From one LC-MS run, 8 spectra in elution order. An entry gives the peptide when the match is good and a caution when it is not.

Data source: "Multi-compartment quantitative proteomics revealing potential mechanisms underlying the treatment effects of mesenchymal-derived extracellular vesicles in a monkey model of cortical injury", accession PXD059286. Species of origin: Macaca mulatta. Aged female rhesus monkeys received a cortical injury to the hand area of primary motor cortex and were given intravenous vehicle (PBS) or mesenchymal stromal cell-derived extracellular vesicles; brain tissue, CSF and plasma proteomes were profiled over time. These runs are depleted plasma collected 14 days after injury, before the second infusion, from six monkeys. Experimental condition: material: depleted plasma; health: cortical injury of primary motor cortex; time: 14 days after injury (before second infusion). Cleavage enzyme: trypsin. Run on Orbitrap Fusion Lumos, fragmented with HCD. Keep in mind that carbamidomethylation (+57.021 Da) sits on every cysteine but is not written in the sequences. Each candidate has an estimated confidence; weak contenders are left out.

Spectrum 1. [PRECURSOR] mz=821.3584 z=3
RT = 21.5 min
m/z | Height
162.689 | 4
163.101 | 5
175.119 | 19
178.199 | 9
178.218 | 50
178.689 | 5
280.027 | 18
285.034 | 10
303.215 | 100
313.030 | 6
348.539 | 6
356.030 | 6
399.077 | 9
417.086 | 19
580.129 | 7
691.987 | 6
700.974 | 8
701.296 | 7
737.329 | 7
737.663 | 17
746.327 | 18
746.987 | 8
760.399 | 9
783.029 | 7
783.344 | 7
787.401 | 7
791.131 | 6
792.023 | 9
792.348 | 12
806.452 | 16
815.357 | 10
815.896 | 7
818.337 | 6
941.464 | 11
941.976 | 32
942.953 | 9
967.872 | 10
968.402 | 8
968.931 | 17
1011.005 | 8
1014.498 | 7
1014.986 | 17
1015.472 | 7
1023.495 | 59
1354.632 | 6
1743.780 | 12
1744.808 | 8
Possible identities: no peptide assigned

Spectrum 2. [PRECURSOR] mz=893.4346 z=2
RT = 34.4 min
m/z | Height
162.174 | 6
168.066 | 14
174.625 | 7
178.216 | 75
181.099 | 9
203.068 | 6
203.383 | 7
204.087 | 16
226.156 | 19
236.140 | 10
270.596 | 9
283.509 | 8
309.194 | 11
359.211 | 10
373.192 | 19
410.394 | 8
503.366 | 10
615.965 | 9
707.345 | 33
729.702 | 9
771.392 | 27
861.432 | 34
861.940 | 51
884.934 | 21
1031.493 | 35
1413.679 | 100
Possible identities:
1. M[Oxidation]PKPGLDHTEASFSPR: 90%
Precursor error: +1.7 ppm
Matched peaks:
m/z 181.099: b2-CH4SO
m/z 226.156: internal-PK
m/z 309.194: b3-CH4SO
m/z 373.192: b3
m/z 707.345: y13^2
m/z 771.392: y14^2
m/z 861.432: precursor-CH4SO^2
m/z 861.940: precursor-CH4SO^2 M+1
m/z 1031.493: y9
m/z 1413.679: y13

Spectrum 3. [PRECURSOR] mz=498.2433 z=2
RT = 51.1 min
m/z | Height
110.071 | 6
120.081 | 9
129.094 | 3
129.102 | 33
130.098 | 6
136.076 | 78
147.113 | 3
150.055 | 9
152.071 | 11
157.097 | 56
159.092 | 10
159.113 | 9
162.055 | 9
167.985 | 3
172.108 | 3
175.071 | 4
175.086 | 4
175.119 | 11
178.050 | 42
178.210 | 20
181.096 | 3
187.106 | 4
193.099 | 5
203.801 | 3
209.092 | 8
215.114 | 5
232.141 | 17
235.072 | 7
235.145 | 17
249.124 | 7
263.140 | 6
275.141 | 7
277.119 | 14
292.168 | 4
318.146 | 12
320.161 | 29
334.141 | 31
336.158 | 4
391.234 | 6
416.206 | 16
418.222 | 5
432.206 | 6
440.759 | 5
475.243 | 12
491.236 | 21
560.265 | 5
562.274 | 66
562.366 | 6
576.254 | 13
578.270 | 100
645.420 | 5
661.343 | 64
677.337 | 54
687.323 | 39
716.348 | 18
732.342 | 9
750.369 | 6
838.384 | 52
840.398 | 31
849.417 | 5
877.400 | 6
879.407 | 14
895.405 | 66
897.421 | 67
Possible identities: unknown

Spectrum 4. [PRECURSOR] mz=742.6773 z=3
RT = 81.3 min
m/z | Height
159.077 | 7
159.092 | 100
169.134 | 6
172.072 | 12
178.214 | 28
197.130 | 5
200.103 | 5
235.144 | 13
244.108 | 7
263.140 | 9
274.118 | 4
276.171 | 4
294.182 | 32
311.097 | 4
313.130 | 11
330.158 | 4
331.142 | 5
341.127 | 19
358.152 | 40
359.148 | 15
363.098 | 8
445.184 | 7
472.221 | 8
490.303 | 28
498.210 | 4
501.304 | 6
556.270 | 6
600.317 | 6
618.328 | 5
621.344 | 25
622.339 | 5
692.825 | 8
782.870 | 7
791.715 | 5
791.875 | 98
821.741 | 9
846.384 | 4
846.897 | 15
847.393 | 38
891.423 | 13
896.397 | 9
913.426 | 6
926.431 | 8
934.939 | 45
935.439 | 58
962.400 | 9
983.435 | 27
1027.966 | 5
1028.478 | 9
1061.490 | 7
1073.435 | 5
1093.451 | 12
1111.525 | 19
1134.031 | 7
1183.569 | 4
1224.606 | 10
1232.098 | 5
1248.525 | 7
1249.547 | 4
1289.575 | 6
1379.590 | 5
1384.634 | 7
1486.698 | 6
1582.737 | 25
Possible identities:
1. NGWSAQPTCIKSCDMPVFK: 99%
Precursor error: +1.5 ppm
Matched peaks:
m/z 159.077: internal-SA
m/z 159.092: imm(W)
m/z 172.072: b2
m/z 197.130: y3^2
m/z 200.103: internal-AQ
m/z 244.108: internal-GW
m/z 274.118: internal-WS
m/z 276.171: y2-H2O
m/z 294.182: y2
m/z 313.130: internal-GWS-H2O
m/z 330.158: a3
m/z 331.142: internal-GWS
m/z 341.127: b3-NH3
m/z 358.152: b3
m/z 363.098: internal-SCD
m/z 445.184: b4
m/z 472.221: internal-PTCI
m/z 490.303: y4
m/z 498.210: b5-H2O
m/z 556.270: y9^2
m/z 600.317: internal-PTCIK
m/z 621.344: y5
m/z 692.825: y11^2
m/z 782.870: y13-H2O^2
m/z 791.875: y13^2
m/z 846.897: y14-H2O^2
m/z 847.393: y14-NH3^2
m/z 891.423: y15^2
m/z 896.397: y7
m/z 926.431: y16-NH3^2
m/z 934.939: y16^2
m/z 935.439: y16^2 M+1
m/z 983.435: y8
m/z 1111.525: y9
m/z 1224.606: y10
m/z 1384.634: y11
m/z 1582.737: y13

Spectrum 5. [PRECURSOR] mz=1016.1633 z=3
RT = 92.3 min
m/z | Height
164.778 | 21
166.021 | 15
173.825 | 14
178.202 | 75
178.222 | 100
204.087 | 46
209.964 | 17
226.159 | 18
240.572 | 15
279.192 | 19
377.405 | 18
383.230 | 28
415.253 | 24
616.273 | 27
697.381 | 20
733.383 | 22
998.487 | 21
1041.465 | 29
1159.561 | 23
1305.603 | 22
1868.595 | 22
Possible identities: no reliable match

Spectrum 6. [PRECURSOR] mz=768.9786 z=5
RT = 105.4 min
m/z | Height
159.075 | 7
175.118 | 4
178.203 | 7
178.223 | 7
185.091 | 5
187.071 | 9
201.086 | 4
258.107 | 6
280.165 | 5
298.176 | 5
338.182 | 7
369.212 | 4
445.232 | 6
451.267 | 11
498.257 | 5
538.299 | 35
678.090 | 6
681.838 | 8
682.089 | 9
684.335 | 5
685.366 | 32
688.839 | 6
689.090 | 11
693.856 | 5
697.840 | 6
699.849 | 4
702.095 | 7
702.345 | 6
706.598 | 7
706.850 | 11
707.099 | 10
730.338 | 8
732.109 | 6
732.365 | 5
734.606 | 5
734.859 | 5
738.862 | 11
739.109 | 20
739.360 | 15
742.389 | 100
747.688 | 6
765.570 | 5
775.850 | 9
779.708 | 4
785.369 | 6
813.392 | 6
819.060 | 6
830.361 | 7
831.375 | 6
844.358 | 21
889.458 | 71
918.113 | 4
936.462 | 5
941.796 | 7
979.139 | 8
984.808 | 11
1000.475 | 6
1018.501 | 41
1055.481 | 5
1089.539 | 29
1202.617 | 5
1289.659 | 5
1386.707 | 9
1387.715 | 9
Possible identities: unassigned

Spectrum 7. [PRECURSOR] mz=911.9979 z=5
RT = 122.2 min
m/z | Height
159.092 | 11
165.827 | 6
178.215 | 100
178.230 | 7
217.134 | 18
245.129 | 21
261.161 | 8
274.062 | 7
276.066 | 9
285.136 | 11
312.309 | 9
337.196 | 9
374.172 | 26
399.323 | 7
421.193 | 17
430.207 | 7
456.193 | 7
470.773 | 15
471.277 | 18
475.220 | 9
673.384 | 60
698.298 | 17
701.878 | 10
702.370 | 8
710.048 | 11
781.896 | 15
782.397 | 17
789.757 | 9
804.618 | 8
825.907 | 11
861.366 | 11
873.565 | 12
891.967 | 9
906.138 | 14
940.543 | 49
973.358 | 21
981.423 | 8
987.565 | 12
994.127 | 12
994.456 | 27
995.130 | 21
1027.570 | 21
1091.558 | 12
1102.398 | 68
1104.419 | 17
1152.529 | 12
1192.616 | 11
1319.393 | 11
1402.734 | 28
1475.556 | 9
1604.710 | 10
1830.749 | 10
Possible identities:
1. HFSYYCDEPFETPSGSYWDYIHCTQDGWSPAVPCLRK: 90%
Precursor error: +2.7 ppm
Matched peaks:
m/z 159.092: imm(W)
m/z 285.136: b2
m/z 337.196: y5^2
m/z 374.172: internal-EPF
m/z 470.773: y8^2
m/z 471.277: y8^2 M+1
m/z 475.220: internal-PFET
m/z 673.384: y5
m/z 698.298: b5
m/z 940.543: y8
m/z 973.358: b7
m/z 994.127: y25^3
m/z 994.456: y25^3 M+1
m/z 1027.570: y9
m/z 1102.398: b8
m/z 1475.556: b11

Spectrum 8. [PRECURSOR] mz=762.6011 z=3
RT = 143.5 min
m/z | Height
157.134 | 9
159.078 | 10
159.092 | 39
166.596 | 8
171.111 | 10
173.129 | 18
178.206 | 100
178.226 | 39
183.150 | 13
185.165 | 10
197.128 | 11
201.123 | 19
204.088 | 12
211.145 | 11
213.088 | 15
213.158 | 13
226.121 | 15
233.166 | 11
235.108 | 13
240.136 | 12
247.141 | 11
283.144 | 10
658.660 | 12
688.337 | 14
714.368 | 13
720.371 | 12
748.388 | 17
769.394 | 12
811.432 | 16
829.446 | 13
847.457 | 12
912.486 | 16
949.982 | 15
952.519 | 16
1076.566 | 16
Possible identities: unknown